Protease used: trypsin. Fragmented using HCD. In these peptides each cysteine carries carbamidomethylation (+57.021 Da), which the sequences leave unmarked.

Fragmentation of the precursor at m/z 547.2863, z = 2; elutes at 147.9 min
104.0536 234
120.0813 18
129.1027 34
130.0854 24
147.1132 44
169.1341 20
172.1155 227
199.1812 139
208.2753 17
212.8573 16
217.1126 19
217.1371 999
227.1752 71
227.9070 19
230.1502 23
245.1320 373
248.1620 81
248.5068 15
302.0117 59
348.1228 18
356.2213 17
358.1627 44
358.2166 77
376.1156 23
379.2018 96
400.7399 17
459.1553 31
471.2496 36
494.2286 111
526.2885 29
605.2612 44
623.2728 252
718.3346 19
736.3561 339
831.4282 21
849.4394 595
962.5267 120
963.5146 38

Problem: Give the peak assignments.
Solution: y1 +K at 147.1132; y2 +T at 248.1620; y3 +M at 379.2018; y4 +D at 494.2286; y5 +E at 623.2728; y6 +I at 736.3561; y7 +L at 849.4394; y8 +L at 962.5267; b2 +ML at 245.1320; b3 +L at 358.2166; y1-H2O at 129.1027; y1-NH3 at 130.0854; y2-H2O at 230.1502; y5-H2O at 605.2612; y7-H2O at 831.4282; a2 at 217.1371; internal LL-CO at 199.1812; internal LL at 227.1752; internal DMT at 348.1228; internal LIE at 356.2213; internal IED at 358.1627; internal EDM at 376.1156; internal LIED at 471.2496; immonium M at 104.0536

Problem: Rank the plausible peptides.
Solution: MLLIEDMTK
P(correct): 0.99

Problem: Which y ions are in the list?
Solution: y1, y2, y3, y4, y5, y6, y7 and y8.

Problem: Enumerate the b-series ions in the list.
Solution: b2 and b3.

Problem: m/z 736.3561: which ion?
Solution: m/z 736.3561 is labelled y6, which refers to the last 6 residues (IEDMTK), charge 1+.

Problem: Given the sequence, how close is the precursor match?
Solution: The calculated m/z is 547.2852, so the error is +2.0 ppm.